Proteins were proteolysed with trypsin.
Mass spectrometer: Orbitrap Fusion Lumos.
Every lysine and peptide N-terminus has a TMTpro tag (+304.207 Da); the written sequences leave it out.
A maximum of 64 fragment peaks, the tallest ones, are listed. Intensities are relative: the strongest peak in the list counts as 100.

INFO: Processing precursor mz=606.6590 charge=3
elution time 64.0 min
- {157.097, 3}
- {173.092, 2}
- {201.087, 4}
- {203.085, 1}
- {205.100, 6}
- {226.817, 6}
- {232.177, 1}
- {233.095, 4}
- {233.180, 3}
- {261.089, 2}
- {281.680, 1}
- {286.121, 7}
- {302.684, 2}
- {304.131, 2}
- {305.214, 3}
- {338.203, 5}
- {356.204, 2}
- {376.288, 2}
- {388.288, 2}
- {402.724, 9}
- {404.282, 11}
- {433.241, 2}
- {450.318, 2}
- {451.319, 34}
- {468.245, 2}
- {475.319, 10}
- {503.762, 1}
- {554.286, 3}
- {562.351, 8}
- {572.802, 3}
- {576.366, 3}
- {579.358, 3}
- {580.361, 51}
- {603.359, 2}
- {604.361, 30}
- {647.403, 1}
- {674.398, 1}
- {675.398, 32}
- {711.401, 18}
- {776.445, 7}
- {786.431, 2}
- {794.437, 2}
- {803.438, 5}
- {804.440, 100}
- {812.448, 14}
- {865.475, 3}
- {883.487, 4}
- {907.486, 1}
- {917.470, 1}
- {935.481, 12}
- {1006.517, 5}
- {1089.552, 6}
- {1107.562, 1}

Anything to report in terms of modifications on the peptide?
The answer is no.

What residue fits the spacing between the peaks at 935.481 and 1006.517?
Spacing 71.036 -> alanine (A), residue mass 71.037.

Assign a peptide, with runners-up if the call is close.
VAEAEMATMEK 0.99

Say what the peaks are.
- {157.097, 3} ?
- {173.092, 2} int. AT
- {201.087, 4} int. AE
- {203.085, 1} int. MA
- {205.100, 6} int. TM-CO
- {226.817, 6} ?
- {232.177, 1} ?
- {233.095, 4} int. TM
- {233.180, 3} ?
- {261.089, 2} int. EM
- {281.680, 1} y2-H2O 2+
- {286.121, 7} int. MAT-H2O
- {302.684, 2} ?
- {304.131, 2} int. MAT
- {305.214, 3} cleaved tag
- {338.203, 5} ?
- {356.204, 2} y3 2+
- {376.288, 2} a1
- {388.288, 2} ?
- {402.724, 9} ?
- {404.282, 11} b1
- {433.241, 2} y5-H2O 2+
- {450.318, 2} ?
- {451.319, 34} y1
- {468.245, 2} ?
- {475.319, 10} b2
- {503.762, 1} ?
- {554.286, 3} ?
- {562.351, 8} y2-H2O
- {572.802, 3} ?
- {576.366, 3} a3
- {579.358, 3} ?
- {580.361, 51} y2
- {603.359, 2} ?
- {604.361, 30} b3
- {647.403, 1} a4
- {674.398, 1} ?
- {675.398, 32} b4
- {711.401, 18} y3
- {776.445, 7} a5
- {786.431, 2} b5-H2O
- {794.437, 2} y4-H2O
- {803.438, 5} ?
- {804.440, 100} b5
- {812.448, 14} y4
- {865.475, 3} y5-H2O
- {883.487, 4} y5
- {907.486, 1} a6
- {917.470, 1} b6-H2O
- {935.481, 12} b6
- {1006.517, 5} b7
- {1089.552, 6} b8-H2O
- {1107.562, 1} b8

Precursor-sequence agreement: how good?
Error -0.5 ppm vs. calculated m/z 606.6593.

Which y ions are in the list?
y1, y2, y3, y4 and y5.